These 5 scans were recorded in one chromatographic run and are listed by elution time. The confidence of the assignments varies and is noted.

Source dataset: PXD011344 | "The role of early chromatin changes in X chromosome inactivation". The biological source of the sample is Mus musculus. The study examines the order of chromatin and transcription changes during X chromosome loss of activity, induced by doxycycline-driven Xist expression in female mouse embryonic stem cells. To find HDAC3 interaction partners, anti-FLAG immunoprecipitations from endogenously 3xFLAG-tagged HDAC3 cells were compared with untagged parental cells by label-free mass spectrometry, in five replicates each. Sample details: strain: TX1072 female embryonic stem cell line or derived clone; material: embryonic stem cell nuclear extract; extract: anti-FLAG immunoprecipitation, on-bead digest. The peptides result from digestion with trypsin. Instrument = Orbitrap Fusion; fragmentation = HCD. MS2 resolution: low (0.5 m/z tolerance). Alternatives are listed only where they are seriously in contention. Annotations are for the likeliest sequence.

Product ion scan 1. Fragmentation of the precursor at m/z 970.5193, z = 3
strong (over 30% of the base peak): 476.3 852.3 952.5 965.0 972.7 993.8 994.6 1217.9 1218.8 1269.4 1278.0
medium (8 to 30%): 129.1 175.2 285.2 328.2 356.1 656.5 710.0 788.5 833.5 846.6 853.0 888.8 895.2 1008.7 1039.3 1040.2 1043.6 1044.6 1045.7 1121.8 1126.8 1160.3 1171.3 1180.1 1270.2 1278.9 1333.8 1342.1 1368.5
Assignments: 175.2: y(1), 476.3: y(4), 833.5: y(7), 1180.1: y(20)++, 1278.0: y(22)++, 852.3: y(22)+++, 1342.1: y(24)++, 895.2: y(24)+++, 129.1: b(2), 285.2: b(4), 356.1: b(5), 1039.3: b(20)++, 1160.3: b(22)++, 1217.9: b(23)++, 1368.5: b(26)++, 328.2: a(5)
Leading candidate: AGVGAPVTQVTLQSTQRRPELEDSTLR, 90%
Bond coverage: 9 of 26 | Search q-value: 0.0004

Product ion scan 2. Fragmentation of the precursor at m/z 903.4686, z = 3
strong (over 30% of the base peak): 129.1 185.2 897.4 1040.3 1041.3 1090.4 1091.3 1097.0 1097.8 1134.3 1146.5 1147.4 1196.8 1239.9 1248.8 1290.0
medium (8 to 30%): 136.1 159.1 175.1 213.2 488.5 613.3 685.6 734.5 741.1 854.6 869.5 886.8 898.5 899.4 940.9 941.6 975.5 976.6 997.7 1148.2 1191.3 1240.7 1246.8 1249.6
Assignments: 175.1: y(3)++, 940.9: y(16)++, 997.7: y(17)++, 1041.3: y(18)++, 1090.4: y(19)++, 1134.3: y(20)++, 1191.3: y(21)++, 1248.8: y(22)++, 213.2: b(2), 129.1: y(1)-H2O, 185.2: a(2), 136.1: Imm-Y
Leading candidate: VIDNSVSLSELELANKQYNELTTK, 90%
Bond coverage: 8 of 23 | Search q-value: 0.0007

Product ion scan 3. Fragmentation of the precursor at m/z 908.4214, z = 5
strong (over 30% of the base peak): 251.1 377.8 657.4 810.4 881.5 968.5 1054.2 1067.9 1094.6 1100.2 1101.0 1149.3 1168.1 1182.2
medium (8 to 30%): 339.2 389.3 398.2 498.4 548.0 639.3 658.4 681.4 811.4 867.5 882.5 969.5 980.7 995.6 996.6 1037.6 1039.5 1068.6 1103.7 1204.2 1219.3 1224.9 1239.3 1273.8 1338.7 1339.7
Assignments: 389.3: y(3), 681.4: y(5), 810.4: y(6), 881.5: y(7), 968.5: y(8), 1039.5: y(9), 1338.7: y(12), 1182.2: y(30)+++, 1224.9: y(31)+++, 251.1: b(2), 398.2: b(3), 657.4: b(6), 377.8: b(7)++, 867.5: b(8), 995.6: b(9), 498.4: b(9)++, 1094.6: b(10), 548.0: b(10)++, 1067.9: b(27)+++, 639.3: b(6)-H2O, 1100.2: y(28)+++ or b(28)+++, 658.4: b(6) 13C, 811.4: y(6) 13C, 882.5: y(7) 13C, 969.5: y(8) 13C, 1339.7: y(12) 13C
Leading candidate: IHFSTAPIQVFSTYSNEDYDRRNEDVDPMAASAEYELEK, 90%
Bond coverage: 14 of 38 | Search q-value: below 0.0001

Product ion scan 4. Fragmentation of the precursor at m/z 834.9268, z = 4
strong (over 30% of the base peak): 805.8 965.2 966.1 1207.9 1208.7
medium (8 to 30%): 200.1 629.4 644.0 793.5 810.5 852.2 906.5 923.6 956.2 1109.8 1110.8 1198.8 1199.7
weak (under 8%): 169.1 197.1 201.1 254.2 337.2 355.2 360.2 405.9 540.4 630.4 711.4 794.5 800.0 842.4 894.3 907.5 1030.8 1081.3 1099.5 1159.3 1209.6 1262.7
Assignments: 337.2: y(5)++, 810.5: y(6), 405.9: y(6)++, 923.6: y(7), 540.4: y(9)++, 1099.5: y(19)++, 200.1: b(4)++, 1207.9: b(23)++, 805.8: b(23)+++, 793.5: y(6)-NH3, 906.5: y(7)-NH3, 1198.8: b(23)-H2O++, 794.5: y(6)-NH3 13C, 907.5: y(7)-NH3 13C
Leading candidate: ATPEIVDNKDGTVTVRYAPTEVGLHEM[Oxidation]HIK, 60%

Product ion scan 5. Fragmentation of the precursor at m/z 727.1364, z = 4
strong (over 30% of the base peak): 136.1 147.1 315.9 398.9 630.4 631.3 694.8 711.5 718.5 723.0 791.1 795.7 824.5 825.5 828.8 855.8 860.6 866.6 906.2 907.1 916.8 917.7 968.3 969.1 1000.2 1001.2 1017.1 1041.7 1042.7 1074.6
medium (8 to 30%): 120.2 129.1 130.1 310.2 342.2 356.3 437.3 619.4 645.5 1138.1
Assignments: 147.1: y(1), 310.2: y(2), 437.3: y(7)++, 795.7: y(13)++, 916.8: y(15)++, 968.3: y(16)++, 1041.7: y(17)++, 694.8: y(17)+++, 711.5: b(6), 356.3: b(6)++, 824.5: b(7), 1074.6: b(9), 1017.1: b(17)++, 791.1: b(20)+++, 828.8: b(21)+++, 129.1: y(1)-H2O, 130.1: y(1)-NH3, 723.0: p-H2O++++, 120.2: Imm-F, 136.1: Imm-Y, 825.5: b(7) 13C
Leading candidate: VNLRDLIFCLENERETSHSLLLYK, 90%
Bond coverage: 10 of 23 | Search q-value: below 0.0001